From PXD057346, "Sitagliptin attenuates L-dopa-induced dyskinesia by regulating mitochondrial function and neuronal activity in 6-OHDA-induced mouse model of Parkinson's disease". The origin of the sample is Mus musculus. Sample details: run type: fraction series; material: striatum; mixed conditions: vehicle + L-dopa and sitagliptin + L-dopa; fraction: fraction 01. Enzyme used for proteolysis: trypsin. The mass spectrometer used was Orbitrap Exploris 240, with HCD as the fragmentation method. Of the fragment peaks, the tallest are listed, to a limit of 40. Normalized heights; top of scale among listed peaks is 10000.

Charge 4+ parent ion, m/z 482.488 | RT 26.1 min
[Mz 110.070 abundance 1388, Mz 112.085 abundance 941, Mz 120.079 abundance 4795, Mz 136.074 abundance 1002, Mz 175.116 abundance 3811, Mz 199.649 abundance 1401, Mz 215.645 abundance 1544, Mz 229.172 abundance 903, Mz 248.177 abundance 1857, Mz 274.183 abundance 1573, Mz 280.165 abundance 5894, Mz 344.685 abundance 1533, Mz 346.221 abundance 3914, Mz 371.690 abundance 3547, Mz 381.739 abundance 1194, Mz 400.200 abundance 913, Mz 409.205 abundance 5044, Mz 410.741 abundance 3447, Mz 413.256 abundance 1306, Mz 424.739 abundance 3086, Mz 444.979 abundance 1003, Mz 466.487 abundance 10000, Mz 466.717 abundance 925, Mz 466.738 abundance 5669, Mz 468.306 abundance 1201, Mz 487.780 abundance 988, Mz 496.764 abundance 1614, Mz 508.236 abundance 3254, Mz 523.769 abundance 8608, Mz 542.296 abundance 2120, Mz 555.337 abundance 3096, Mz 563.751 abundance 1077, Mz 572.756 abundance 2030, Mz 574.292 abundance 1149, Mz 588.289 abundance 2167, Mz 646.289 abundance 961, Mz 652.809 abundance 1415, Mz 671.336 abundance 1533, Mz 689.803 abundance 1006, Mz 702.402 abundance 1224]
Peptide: (tmt)-RVSFEM(ox)DEEERVR [99%]
Theoretical neutral mass: 1925.9468 Da | Explained intensity: 56% | Source protein: MICOS complex subunit Mic25 (Chchd6, Q91VN4) | Location: 11-23 | Neutral mass: 1925.923 Da
Ions assigned:
ion	m/z
prec-64^4	466.487
y4^2	280.165
prec-64^4 M+1	466.738
y6^2	409.205
immonium F	120.079
y1	175.116
b3-17	555.337
b5^2	424.739
y4-17	542.296
y2	274.183
y3^2	215.645
y5^2	344.685
y5-17	671.336
y3-17	413.256
b4-17	702.402
b2-17	468.306
immonium R-17	112.085
y7^2	466.717
y6-18^2	400.200